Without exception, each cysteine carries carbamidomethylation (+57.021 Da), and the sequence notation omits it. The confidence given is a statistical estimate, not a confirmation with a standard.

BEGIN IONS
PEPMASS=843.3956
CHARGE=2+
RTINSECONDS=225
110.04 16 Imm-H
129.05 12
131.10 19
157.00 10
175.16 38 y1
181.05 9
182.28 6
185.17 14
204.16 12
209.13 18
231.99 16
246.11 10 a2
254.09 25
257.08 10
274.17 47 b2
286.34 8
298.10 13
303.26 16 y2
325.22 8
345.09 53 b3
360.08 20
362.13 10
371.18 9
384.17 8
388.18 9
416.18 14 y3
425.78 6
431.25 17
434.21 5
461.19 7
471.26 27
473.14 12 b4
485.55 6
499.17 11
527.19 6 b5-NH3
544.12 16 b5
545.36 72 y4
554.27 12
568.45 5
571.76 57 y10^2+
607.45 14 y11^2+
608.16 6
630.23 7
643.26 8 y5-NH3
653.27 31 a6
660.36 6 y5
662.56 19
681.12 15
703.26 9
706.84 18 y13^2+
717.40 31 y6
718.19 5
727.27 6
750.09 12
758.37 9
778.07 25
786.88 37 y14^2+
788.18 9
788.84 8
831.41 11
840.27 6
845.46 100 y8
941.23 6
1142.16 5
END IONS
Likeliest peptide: ICAQAHCGAGDELKR, 99%
Mass error: -0.4 ppm
Explained intensity: 55%
Backbone bonds with an ion: 12 of 14
Precursor neutral mass: 1684.777 Da

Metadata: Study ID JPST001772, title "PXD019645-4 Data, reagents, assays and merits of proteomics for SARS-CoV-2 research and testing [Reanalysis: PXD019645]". The enzyme used for digestion was trypsin. The spectra were recorded on Orbitrap Fusion Lumos. The fragment scans are low resolution (about ±0.5 m/z).